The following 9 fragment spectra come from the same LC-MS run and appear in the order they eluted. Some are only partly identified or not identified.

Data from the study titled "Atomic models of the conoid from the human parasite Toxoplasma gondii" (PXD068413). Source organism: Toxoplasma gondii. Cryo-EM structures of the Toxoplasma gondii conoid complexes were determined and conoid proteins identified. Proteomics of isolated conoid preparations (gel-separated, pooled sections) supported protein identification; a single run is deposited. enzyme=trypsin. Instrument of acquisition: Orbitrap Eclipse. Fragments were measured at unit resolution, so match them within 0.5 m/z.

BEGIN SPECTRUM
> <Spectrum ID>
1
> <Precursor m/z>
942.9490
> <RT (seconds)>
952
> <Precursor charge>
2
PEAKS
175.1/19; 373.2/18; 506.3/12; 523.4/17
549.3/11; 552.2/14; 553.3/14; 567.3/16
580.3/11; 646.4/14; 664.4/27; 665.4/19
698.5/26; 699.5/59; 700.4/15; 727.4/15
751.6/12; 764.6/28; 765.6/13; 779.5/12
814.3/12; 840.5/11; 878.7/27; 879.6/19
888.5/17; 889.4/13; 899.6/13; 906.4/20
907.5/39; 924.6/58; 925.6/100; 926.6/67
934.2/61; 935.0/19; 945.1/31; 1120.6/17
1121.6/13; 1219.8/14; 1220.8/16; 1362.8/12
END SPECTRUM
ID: RTDSGEQGSSDQLPPPGR at M+1 (prob. 90%)
Molecular formula: C75H122N26O31 | Calculated monoisotopic mass: 1882.8769 Da | Share of listed intensity explained: 21% | From protein: Serine/threonine-protein phosphatase PGAM5, mitochondrial (TGME49_222910, S8GJQ9) | Measured neutral mass: 1883.883 Da (M+1 peak)
Identified fragments: 175.1 y1 | 373.2 b3 | 506.3 y5-NH3 | 523.4 y5 | 646.4 b6 | 764.6 y7 | 765.6 y7 M+1 | 814.3 b8-NH3 or y16 2+ | 879.6 y8 | 1120.6 b11 | 1121.6 b11 M+1 | 1220.8 y12-H2O

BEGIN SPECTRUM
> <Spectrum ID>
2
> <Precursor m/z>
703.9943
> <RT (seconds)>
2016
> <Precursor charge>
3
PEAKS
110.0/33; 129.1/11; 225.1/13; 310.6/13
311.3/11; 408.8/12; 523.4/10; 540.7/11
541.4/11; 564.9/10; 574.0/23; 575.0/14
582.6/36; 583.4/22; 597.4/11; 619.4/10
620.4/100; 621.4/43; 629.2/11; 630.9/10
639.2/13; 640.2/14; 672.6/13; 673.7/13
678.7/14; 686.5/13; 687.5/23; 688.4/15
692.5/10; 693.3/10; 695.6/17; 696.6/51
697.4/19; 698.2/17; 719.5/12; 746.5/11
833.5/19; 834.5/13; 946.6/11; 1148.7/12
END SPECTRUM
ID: HSAAN[Deamidated]HSQQSDLNVPGFSGR (prob. 75%) or HSAANHSQ[Deamidated]QSDLNVPGFSGR (prob. 5%) or none of these (prob. 20%)
The peaks do not settle the modification site.
Measured neutral mass: 2108.961 Da
Identified fragments for the leading candidate: 110.0 Imm-H | 225.1 b2 | 523.4 y5 | 574.0 b11-H2O 2+ | 619.4 b6 | 620.4 y6 | 621.4 y6 M+1 | 639.2 y12 2+ or b12 2+ | 687.5 b13-H2O 2+ | 696.6 b13 2+ | 719.5 y7 | 833.5 y8 | 946.6 y9 | 1148.7 y11

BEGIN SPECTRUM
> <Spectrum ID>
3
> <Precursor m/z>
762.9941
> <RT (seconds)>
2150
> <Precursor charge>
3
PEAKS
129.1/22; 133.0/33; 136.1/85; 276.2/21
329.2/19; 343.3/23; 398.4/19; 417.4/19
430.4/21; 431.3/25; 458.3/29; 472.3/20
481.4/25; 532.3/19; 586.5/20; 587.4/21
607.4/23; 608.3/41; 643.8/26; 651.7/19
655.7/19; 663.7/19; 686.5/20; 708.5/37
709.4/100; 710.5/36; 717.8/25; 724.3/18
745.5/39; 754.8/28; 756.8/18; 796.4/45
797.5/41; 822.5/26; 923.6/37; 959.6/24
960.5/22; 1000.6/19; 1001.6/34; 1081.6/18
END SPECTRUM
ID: VPQDNNQYC[Carbamidomethyl]SGTTLTGC[Carbamidomethyl]N[Deamidated]EK (prob. 85%) or none of these (prob. 15%)
Molecular formula: C91H143N27O38S2 | Calculated monoisotopic mass: 2285.9529 Da | Share of listed intensity explained: 38% | Measured neutral mass: 2285.960 Da
Identified fragments: 136.1 Imm-Y | 276.2 y2 or y4 2+ | 608.3 y5 | 709.4 y6 | 710.5 y6 M+1 | 796.4 b7 | 822.5 y7 | 923.6 y8 | 959.6 b8 | 1081.6 y10

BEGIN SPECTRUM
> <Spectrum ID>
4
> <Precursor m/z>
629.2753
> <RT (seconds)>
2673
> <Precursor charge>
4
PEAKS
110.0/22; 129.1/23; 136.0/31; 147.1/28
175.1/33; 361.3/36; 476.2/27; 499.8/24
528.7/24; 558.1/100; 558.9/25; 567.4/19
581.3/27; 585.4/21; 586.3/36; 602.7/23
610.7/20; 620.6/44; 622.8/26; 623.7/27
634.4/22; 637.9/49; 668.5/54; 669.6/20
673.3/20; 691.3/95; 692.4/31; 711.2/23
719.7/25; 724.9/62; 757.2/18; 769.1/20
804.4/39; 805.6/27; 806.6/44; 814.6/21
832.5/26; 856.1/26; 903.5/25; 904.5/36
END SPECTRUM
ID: SSAM[Oxidation]C[Carbamidomethyl]C[Carbamidomethyl]VRDDHLYVLGGTN[Deamidated]GER (prob. 90%)
Molecular formula: C100H160N32O38S3 | Calculated monoisotopic mass: 2513.0733 Da | Share of listed intensity explained: 49% | From protein: Kelch repeat and K+ channel tetramerisation domain containing protein (TGME49_262150, S8F4L7) | Measured neutral mass: 2513.072 Da
Identified fragments: 110.0 Imm-H | 136.0 Imm-Y | 147.1 a2 | 175.1 y1 or b2 | 361.3 y3 | 476.2 y4 | 581.3 y11-H2O 2+ | 634.4 y6 | 668.5 b11 2+ | 673.3 y7-H2O | 691.3 y7 | 692.4 y7 M+1 | 724.9 b12 2+ | 757.2 y19 3+ | 804.4 y8 | 806.6 b13 2+ | 856.1 b14 2+ | 903.5 y9

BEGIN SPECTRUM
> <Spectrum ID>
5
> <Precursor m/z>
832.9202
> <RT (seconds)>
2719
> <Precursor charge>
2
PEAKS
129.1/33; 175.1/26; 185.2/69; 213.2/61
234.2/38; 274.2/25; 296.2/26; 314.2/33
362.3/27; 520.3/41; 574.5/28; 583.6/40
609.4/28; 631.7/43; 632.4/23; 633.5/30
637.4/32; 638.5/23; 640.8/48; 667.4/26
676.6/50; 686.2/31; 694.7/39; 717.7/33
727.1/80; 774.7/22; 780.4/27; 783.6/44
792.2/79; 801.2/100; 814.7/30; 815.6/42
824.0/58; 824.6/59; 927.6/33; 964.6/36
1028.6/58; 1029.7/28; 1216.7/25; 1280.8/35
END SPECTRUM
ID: VLTAN[Deamidated]HTFM[Oxidation]LGTQSK (prob. 95%)
Molecular formula: C72H117N19O24S | Calculated monoisotopic mass: 1663.8240 Da | Share of listed intensity explained: 62% | From protein: Eukaryotic porin, putative (TGME49_218280, A0A125YIH2) | Measured neutral mass: 1663.826 Da
Identified fragments: 129.1 y1-H2O | 185.2 a2 | 213.2 b2 | 234.2 y2 | 296.2 b3-H2O | 314.2 b3 | 362.3 y3 | 520.3 y5 | 574.5 y10-H2O 2+ | 583.6 y10 2+ | 609.4 a6 | 633.5 y6 | 637.4 b6 | 640.8 y11 2+ | 667.4 y12-H2O 2+ | 676.6 y12 2+ | 727.1 y13 2+ | 774.7 y14-H2O 2+ | 780.4 y7 | 783.6 y14 2+ | 824.0 prec-H2O 2+ | 927.6 y8 | 1028.6 y9 | 1029.7 y9 M+1 | 1280.8 y11

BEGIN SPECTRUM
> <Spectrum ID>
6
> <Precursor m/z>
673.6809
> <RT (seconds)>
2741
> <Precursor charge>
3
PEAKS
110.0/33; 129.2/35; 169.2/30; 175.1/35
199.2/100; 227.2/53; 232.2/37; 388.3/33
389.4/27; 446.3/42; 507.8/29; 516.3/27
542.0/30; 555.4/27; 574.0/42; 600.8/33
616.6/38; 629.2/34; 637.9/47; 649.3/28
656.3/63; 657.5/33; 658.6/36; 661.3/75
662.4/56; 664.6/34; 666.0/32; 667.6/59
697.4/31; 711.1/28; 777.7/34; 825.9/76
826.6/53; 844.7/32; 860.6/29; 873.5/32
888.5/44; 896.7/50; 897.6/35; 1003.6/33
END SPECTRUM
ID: LIAAPHEGQVN[Deamidated]NLSQVDGR (prob. 90%)
Molecular formula: C85H139N27O30 | Calculated monoisotopic mass: 2018.0181 Da | Share of listed intensity explained: 38% | From protein: Uncharacterized protein (TGME49_235380, S8EZW4) | Measured neutral mass: 2018.021 Da
Identified fragments: 110.0 Imm-H | 175.1 y1 | 199.2 a2 | 227.2 b2 | 232.2 y2 | 446.3 y4 | 661.3 y6 | 777.7 y14 2+ | 825.9 y15 2+ | 888.5 y8 | 896.7 y17 2+ | 1003.6 y9

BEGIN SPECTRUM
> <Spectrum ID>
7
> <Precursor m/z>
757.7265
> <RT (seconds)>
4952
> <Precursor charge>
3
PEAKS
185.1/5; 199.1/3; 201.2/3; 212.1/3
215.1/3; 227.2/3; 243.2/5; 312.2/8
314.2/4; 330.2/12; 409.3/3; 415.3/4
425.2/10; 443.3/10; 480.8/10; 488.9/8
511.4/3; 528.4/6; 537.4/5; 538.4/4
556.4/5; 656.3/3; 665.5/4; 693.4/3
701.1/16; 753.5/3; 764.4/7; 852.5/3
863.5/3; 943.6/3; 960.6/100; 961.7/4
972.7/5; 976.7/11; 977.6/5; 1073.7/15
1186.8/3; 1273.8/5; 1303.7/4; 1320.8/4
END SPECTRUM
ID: LVNNIAQVVNN[Deamidated]DPDVNQYLK (prob. 45%) or LVNNIAQVVN[Deamidated]NDPDVNQYLK (prob. 40%) or none of these (prob. 15%)
The peaks do not settle the modification site.
Measured neutral mass: 2270.158 Da
Identified fragments for the leading candidate: 185.1 a2 | 243.2 y2-NH3 | 488.9 y8 2+ | 665.5 y5 | 753.5 b7 | 764.4 y6 | 852.5 b8 | 976.7 y8 | 977.6 y8 M+1 | 1073.7 y9-H2O | 1303.7 y11-NH3 | 1320.8 y11

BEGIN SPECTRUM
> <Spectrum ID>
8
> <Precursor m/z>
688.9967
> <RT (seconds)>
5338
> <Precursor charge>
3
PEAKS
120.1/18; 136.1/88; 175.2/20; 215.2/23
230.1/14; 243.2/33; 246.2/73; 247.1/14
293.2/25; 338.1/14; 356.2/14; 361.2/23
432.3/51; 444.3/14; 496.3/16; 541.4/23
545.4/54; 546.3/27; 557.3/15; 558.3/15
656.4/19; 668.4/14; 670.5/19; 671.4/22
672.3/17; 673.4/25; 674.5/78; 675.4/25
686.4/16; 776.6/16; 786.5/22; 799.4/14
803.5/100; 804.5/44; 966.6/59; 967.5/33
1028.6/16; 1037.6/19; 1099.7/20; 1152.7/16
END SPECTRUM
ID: ELLN[Deamidated]SQLNDAYEELADAR (prob. 70%) or ELLNSQ[Deamidated]LNDAYEELADAR (prob. 20%)
The peaks do not settle the modification site.
From protein: Uncharacterized protein (TGME49_222350, S8GJP0) | Measured neutral mass: 2063.968 Da
Identified fragments for the leading candidate: 136.1 Imm-Y | 175.2 y1 | 215.2 a2 | 243.2 b2 | 246.2 y2 | 356.2 b3 | 361.2 y3 | 432.3 y4 | 541.4 b5-NH3 or b10-H2O 2+ | 545.4 y5 | 558.3 b5 | 656.4 y6-H2O | 668.4 b6-H2O | 674.5 y6 | 675.4 y6 M+1 | 686.4 b6 | 786.5 y7-NH3 | 799.4 b7 | 803.5 y7 | 804.5 y7 M+1 | 966.6 y8 | 967.5 y8 M+1 | 1028.6 b9 | 1037.6 y9 | 1099.7 b10 | 1152.7 y10

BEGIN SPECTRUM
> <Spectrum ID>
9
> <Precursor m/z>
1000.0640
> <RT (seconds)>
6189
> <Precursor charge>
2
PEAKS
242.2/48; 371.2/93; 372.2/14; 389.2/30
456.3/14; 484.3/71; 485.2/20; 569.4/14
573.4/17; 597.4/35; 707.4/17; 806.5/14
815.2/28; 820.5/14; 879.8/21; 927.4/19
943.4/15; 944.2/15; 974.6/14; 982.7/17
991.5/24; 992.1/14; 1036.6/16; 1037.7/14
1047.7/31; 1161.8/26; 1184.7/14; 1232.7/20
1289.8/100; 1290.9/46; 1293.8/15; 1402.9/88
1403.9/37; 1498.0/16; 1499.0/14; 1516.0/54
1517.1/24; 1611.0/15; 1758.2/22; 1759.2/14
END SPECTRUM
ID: IQEIILGANPLLEAIGNAK with a sodium ion in place of a proton (+21.982 Da); the site is not settled (prob. 90%)
From protein: Myosin H (TGME49_243250, A0A125YQD4) | Measured neutral mass: 1998.113 Da
Identified fragments: 242.2 b2 | 371.2 b3 | 372.2 b3 M+1 | 389.2 y4 | 456.3 a4 | 484.3 b4 | 485.2 b4 M+1 | 569.4 a5 | 573.4 y6 | 597.4 b5 | 707.4 y7-NH3 | 815.2 y16 2+ | 820.5 b8-H2O or y8-NH3 | 879.8 y17 2+ | 991.5 prec-H2O 2+ | 1047.7 y10 | 1161.8 y11 | 1232.7 y12 | 1289.8 y13 | 1290.9 y13 M+1 | 1402.9 y14 | 1403.9 y14 M+1 | 1498.0 b14 | 1499.0 b14 M+1 | 1516.0 y15 | 1517.1 y15 M+1 | 1611.0 b15 | 1758.2 y17 | 1759.2 y17 M+1